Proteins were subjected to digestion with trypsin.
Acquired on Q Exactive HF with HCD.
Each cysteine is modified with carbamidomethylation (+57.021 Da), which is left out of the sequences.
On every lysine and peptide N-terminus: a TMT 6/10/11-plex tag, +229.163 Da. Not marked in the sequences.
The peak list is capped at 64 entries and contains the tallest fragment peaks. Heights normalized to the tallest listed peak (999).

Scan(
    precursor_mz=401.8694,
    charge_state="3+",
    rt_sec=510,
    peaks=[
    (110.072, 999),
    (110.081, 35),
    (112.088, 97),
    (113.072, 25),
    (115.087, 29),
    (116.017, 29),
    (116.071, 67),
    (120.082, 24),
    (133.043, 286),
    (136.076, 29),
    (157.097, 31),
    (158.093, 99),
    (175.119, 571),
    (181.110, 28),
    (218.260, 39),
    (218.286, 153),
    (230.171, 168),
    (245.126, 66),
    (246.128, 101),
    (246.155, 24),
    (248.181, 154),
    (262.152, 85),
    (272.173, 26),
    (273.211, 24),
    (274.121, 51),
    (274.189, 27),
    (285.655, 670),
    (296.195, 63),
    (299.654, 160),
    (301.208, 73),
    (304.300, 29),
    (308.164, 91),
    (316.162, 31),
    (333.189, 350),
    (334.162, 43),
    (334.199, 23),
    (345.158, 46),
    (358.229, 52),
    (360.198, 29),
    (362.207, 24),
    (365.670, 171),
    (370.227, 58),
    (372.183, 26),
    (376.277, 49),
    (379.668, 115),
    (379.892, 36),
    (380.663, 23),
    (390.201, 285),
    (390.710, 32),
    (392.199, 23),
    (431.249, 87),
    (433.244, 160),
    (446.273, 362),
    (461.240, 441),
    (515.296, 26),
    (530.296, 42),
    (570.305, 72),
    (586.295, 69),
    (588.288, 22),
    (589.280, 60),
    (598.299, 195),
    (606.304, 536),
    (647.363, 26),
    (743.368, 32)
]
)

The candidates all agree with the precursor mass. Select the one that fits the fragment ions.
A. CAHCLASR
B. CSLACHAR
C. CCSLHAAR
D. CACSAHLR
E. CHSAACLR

It's A: CAHCLASR. Match counts for b and y ions: 12 for A, 3 for B, 3 for C, 5 for D and 2 for E.

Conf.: very high, 99%
Assigned peaks:
imm H 110.07
imm R-NH3 112.09
imm C(cam) 133.04
y1-NH3 158.09
y1 175.12
tag ion 230.17
y2-NH3 245.13
internal CL-CO 246.13
y2 262.15
internal CL 274.12
b3^2 299.65
y3-NH3 316.16
y3 333.19
internal CLA 345.16
a1 362.21
y6^2 372.18
b4^2 379.67
b1 390.20
a2 433.24
y4 446.27
b2 461.24
a3 570.31
y5-H2O 588.29
y5-NH3 589.28
b3 598.30
y5 606.30
y6 743.37